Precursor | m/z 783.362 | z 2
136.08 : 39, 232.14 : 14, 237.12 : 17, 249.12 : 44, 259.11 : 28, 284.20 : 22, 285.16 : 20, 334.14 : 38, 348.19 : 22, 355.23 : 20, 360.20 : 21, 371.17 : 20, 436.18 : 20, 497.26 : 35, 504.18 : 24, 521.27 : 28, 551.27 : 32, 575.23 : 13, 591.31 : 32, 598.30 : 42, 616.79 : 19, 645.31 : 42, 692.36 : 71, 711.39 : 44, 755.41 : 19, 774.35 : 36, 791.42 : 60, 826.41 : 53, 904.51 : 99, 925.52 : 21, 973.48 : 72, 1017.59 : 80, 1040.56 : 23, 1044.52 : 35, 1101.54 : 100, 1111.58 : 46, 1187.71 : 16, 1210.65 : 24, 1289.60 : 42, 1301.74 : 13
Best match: EFGMGAFDLTHQGR
Match confidence: 99%
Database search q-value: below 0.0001
Taxon: Akkermansia muciniphila
Precursor neutral mass: 1564.709 Da
Order taken from the database: E1-F2, G13-R14
Interpreted peaks: 232.14 y2, 249.12 a2, 259.11 b2-H2O, 334.14 b3, 360.20 y3, 497.26 y4, 551.27 y10^2, 575.23 b6-H2O, 598.30 y5, 616.79 y11^2, 645.31 y12^2, 711.39 y6, 774.35 parent-H2O^2, 826.41 y7, 973.48 y8, 1044.52 y9, 1101.54 y10, 1289.60 y12
Apparently also in the isolation window: YTNGLILVTGSVGSGK [z=2] - 348.19 y4, 436.18 b4, 591.31 y7, 692.36 y8, 791.42 y9, 904.51 y10, 1017.59 y11, 1301.74 y14

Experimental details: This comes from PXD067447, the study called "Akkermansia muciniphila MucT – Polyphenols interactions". The sample derives from Akkermansia muciniphila ATCC BAA-835. Recorded for this sample: strain: MucT (ATCC BAA-835); material: cells; medium: basal medium; treatment: vehicle control; time: 21 h. Protease used: trypsin. MS2 spectra: HCD, acquired on Orbitrap Exploris 480.